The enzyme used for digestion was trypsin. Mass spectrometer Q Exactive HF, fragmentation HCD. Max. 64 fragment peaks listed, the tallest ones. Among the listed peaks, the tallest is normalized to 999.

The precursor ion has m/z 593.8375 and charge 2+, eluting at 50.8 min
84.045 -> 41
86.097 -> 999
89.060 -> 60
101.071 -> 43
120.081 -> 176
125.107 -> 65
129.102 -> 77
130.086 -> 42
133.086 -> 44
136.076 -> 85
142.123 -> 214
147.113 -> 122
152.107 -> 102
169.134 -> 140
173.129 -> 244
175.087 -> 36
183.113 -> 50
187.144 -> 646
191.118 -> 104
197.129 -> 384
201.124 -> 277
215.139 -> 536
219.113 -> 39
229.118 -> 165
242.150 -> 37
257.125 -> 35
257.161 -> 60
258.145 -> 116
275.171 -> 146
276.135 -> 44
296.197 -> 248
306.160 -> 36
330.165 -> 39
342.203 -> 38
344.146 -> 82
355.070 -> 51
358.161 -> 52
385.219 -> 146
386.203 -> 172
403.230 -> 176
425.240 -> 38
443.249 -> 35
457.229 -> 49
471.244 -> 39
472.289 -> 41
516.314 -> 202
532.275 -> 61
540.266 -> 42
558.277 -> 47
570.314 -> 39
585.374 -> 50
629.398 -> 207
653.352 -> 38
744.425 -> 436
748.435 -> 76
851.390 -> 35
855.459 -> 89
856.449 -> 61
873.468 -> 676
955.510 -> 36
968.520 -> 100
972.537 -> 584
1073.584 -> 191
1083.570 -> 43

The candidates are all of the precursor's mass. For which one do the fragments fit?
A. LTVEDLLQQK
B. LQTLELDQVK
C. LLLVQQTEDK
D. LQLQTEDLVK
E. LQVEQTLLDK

A
Match counts for b and y ions: 12 for A, 3 for B, 2 for C, 3 for D and 3 for E.

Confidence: 0.99
Annotated peaks: E-H2O immonium at 84.045; L/I immonium at 86.097; Q immonium at 101.071; y1-H2O+ at 129.102; y1-NH3+ at 130.086; y1+ at 147.113; internal TV-CO at 173.129; internal TV-H2O at 183.113; a2+ at 187.144; b2-H2O+ at 197.129; internal TV at 201.124; b2+ at 215.139; internal VE at 229.118; internal LQ at 242.150; internal QQ at 257.125; y2-H2O+ at 257.161; y2-NH3+ at 258.145; y2+ at 275.171; b3-H2O+ at 296.197; internal TVE at 330.165; internal DLL at 342.203; internal VED at 344.146; internal EDL at 358.161; y3-H2O+ at 385.219; y3-NH3+ at 386.203; y3+ at 403.230; b4-H2O+ at 425.240; b4+ at 443.249; internal VEDL at 457.229; internal EDLL at 471.244; y4+ at 516.314; b5-H2O+ at 540.266; b5+ at 558.277; y5+ at 629.398; b6-H2O+ at 653.352; y6+ at 744.425; y7-H2O+ at 855.459; y7-NH3+ at 856.449; y7+ at 873.468; y8-NH3+ at 955.510; y8+ at 972.537; y9+ at 1073.584